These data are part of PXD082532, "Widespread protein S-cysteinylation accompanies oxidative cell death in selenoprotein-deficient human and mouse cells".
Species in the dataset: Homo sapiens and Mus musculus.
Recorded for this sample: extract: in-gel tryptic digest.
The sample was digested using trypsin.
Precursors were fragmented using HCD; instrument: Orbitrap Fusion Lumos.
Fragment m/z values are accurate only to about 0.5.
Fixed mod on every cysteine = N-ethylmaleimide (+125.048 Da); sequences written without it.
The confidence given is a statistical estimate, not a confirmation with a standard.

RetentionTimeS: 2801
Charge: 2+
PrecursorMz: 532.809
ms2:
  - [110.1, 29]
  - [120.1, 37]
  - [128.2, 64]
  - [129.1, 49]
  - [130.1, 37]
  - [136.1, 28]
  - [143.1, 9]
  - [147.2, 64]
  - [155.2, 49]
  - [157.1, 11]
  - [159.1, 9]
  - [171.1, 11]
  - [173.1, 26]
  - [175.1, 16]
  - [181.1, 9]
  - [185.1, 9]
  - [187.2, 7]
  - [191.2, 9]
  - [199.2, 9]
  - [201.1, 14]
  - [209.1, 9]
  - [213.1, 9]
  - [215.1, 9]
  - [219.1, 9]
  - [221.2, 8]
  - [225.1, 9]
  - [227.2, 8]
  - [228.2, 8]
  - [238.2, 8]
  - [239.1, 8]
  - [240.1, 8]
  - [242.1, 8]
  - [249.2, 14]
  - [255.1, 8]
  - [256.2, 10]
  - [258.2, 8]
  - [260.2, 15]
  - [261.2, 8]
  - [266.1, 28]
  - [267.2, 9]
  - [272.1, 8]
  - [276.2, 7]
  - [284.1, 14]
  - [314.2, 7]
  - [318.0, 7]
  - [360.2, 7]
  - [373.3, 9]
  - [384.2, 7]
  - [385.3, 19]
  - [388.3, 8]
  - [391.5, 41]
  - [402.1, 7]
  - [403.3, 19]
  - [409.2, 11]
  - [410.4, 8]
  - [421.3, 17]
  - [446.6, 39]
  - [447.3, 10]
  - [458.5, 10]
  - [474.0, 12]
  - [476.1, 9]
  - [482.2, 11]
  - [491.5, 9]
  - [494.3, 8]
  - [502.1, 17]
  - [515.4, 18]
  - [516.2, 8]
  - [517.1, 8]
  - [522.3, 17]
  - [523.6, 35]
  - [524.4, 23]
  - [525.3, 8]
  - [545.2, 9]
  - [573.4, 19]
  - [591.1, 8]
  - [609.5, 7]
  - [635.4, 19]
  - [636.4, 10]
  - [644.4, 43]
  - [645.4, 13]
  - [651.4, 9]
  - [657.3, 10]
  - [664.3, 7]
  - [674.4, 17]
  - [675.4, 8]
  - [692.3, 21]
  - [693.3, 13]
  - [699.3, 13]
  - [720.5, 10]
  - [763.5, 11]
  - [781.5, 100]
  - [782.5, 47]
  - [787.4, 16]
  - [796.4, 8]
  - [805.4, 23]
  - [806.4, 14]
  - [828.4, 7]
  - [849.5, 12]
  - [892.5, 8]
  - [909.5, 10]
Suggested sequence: (+42.01)-LQHAAELIK [0.75]; something unlisted [0.25]
Observed mass: 1063.603 Da
Peaks accounted for:
- 110.1: imm. H
- 128.2: a1
- 147.2: y1
- 256.2: a2
- 260.2: y2
- 266.1: b2-H2O
- 284.1: b2
- 373.3: y3
- 391.5: y7^2+
- 403.3: b3-H2O
- 421.3: b3
- 523.6: parent-H2O^2+
- 573.4: y5
- 644.4: y6
- 645.4: y6 13C
- 664.3: a6
- 692.3: b6
- 781.5: y7
- 782.5: y7 13C
- 787.4: b7-H2O
- 805.4: b7
- 806.4: b7 13C
- 892.5: y8-NH3
- 909.5: y8